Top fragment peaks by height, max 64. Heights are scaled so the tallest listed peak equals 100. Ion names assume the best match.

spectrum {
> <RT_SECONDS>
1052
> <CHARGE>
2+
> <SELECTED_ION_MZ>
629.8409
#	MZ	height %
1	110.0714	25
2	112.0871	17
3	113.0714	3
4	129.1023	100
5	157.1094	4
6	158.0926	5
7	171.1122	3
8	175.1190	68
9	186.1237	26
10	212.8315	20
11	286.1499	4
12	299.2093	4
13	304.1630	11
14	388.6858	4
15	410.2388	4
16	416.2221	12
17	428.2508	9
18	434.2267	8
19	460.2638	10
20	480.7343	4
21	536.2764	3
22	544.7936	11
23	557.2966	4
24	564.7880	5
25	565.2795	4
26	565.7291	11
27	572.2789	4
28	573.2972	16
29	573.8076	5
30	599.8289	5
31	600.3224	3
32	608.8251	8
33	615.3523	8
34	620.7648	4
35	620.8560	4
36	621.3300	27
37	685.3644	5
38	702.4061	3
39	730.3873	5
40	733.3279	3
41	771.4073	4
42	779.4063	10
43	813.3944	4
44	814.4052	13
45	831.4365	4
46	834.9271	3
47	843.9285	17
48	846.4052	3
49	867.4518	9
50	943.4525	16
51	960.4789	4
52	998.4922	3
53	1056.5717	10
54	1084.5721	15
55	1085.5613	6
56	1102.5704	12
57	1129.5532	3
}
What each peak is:
m/z 112.0871: imm. R-NH3
m/z 157.1094: y1-H2O
m/z 158.0926: y1-NH3
m/z 171.1122: b2
m/z 175.1190: y1
m/z 186.1237: int. GK
m/z 286.1499: y2-H2O
m/z 299.2093: b3
m/z 304.1630: y2
m/z 410.2388: b4-H2O
m/z 416.2221: y6++
m/z 428.2508: b4
m/z 460.2638: y3
m/z 480.7343: y7++
m/z 536.2764: y8-NH3++
m/z 544.7936: y8++
m/z 557.2966: b5
m/z 564.7880: y9-NH3++
m/z 572.2789: y4-NH3
m/z 573.2972: y9++
m/z 621.3300: prec-NH3++
m/z 685.3644: y5-NH3
m/z 814.4052: y6-NH3
m/z 831.4365: y6
m/z 943.4525: y7-NH3
m/z 960.4789: y7
m/z 1056.5717: a9
m/z 1084.5721: b9
Sequence: LGKEEIERER 0.99
PTMs: none; Share of listed intensity explained: 52%; Backbone bonds with an ion: 8 of 9; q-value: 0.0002; Residues whose order the peaks leave open: I6-E7

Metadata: The biological source of the sample is Dreissena polymorpha. Enzyme: trypsin. The mass spectrometer was Q Exactive.